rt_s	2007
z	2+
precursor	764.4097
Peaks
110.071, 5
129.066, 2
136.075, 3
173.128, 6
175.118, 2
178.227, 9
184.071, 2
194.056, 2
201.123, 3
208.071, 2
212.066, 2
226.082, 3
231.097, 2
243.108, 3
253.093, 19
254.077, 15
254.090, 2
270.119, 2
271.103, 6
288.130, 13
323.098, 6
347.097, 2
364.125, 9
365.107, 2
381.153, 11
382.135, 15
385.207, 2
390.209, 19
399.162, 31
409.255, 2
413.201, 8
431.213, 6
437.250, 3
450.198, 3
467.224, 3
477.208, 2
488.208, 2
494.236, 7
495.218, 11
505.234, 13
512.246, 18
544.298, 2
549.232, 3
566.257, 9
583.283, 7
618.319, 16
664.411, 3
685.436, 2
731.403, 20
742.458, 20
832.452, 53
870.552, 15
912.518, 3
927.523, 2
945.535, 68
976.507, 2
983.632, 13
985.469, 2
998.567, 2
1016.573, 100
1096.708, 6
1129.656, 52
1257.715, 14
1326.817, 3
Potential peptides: no peptide assigned
Observed mass: 1526.805 Da

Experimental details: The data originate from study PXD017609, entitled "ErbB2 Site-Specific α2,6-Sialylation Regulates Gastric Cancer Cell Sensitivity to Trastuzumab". In terms of species, the sample is from Homo sapiens. ErbB2 immunoprecipitation, SDS-PAGE, ~185 kDa band excised, reduced, alkylated, in-gel trypsin digestion; nanoLC C18 on Orbitrap Fusion Lumos, top-10 DDA with HexNAc oxonium ion (m/z 204.087) triggered stepped HCD and CID. Experimental condition: material: ErbB2 immunoprecipitate, gel band. Proteins were proteolysed with trypsin. Fragmentation by HCD.